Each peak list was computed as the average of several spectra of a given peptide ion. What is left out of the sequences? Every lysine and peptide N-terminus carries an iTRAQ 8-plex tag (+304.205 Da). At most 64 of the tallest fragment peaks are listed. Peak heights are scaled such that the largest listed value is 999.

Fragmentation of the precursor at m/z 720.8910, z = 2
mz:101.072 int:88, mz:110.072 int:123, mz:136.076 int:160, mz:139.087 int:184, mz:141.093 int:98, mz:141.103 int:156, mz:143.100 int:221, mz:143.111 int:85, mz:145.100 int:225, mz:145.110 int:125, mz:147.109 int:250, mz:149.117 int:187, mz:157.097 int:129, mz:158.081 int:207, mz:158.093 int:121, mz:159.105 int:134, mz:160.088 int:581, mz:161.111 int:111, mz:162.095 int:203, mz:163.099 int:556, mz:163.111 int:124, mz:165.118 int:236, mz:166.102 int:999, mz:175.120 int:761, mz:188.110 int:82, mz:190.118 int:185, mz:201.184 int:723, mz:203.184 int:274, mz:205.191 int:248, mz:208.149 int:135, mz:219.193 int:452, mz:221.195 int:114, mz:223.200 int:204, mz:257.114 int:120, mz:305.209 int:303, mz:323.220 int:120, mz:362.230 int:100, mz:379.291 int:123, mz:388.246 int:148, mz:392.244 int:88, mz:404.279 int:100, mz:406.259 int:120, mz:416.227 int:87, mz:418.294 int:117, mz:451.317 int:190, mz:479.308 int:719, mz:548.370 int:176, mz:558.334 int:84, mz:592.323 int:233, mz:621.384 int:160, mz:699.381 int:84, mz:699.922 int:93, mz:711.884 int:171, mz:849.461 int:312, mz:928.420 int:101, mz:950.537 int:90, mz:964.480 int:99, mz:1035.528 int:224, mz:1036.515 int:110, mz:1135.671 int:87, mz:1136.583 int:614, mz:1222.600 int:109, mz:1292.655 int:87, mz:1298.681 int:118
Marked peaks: y1 +R 175.120 | y5 558.334 | y7 +QY 849.461 | y8 +D 964.480 | y9 +A 1035.528 | b1 +T 406.259 | b3 +AD 592.323 | y1-NH3 158.093 | precursor-H2O²⁺ 711.884 | immonium Q 101.072 | immonium Y 136.076 | cleaved tag 305.209 | y9 isotope 1036.515
Peptide call: TADQYAQALR, probability 99%
Share of listed intensity explained: 20%; Bonds covered: 5 of 9; Protein match: Periplasmic chaperone PpiD (ppiD, P0ADY1); Residues: 148-157

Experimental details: Source organism: Escherichia coli. The spectra were recorded with HCD fragmentation.